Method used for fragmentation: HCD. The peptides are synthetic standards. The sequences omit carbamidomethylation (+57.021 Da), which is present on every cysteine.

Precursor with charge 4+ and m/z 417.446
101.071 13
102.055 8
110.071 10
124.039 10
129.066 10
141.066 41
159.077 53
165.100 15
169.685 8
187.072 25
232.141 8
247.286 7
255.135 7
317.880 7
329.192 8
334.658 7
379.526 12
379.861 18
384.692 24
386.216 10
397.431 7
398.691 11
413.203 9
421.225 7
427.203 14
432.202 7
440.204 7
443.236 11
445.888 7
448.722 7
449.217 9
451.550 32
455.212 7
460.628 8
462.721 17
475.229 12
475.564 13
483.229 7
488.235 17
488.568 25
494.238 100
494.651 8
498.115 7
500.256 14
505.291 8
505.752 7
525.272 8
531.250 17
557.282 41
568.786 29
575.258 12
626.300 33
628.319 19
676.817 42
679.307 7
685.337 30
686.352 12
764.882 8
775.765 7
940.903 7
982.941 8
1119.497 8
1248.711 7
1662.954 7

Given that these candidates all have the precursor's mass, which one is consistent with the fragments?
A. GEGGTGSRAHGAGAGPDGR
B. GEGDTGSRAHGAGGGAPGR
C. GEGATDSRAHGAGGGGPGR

GEGATDSRAHGAGGGGPGR, labeled C. Series b and y, matched ions: 5 for A, 6 for B and 18 for C.

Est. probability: 99%
Annotation: y17³⁺ at 494.238 | a2 at 159.077 | y15²⁺ at 676.817 | y7 at 557.282 | y14²⁺ at 626.300 | y15³⁺ at 451.550 | y9 at 685.337 | y13²⁺ at 568.786 | b2 at 187.072 | y8 at 628.319 | y3²⁺ at 165.100 | y6 at 500.256 | y16³⁺+i at 475.564 | int. GA-CO at 101.071 | b13-H2O²⁺ at 575.258 | y16³⁺ at 475.229 | y13³⁺ at 379.526 | y5 at 443.236 | y4 at 386.216 | imm(H) at 110.071 | int. GA at 129.066 | imm(E) at 102.055 | y12²⁺ at 525.272 | y2 at 232.141 | y3 at 329.192 | y9-NH3²⁺ at 334.658 | y6-NH3 at 483.229